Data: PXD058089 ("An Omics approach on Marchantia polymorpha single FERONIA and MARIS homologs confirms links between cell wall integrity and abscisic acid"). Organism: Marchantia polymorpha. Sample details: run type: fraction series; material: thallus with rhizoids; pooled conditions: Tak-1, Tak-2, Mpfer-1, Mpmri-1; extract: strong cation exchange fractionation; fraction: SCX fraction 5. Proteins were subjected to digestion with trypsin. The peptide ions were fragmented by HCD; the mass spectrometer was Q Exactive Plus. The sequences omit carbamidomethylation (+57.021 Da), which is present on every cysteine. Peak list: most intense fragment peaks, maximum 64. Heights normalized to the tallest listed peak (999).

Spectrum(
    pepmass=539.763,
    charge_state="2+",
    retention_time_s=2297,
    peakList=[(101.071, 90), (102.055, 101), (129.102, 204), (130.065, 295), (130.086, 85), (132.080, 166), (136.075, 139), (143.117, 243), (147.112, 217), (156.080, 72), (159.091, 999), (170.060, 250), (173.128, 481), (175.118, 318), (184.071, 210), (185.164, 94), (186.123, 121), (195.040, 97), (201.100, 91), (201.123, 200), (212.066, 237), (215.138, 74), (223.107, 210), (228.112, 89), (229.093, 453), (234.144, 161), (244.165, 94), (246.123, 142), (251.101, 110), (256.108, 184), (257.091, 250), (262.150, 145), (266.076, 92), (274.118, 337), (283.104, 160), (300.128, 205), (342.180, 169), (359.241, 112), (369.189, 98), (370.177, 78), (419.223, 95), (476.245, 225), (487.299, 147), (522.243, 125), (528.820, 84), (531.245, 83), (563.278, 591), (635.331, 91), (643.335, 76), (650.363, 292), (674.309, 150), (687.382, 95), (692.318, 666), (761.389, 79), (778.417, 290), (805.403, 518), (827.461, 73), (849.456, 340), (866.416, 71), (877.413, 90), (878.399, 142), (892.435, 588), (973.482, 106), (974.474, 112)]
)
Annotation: 159.09 (Imm-W) | 692.32 (y7) | 563.28 (y6) | 892.44 (y9) | 805.40 (y8) | 274.12 (b2) | 476.25 (y5) | 147.11 (y1) | 129.10 (y1-18) | 256.11 (b2-18) | 234.14 (y2) | 674.31 (y7-18) | 246.12 (a2) | 102.06 (Imm-E) | 369.19 (b3-18) | 419.22 (y4) | 101.07 (Imm-Q) | 130.09 (y1-17) | 531.25 (precursor-17(2+))
Shortlist:
* WSIESGGQSK [0.99]
PTMs: none
Elemental formula: C46H71N13O17
Matched intensity: 43%
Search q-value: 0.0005
Observed mass: 1077.511 Da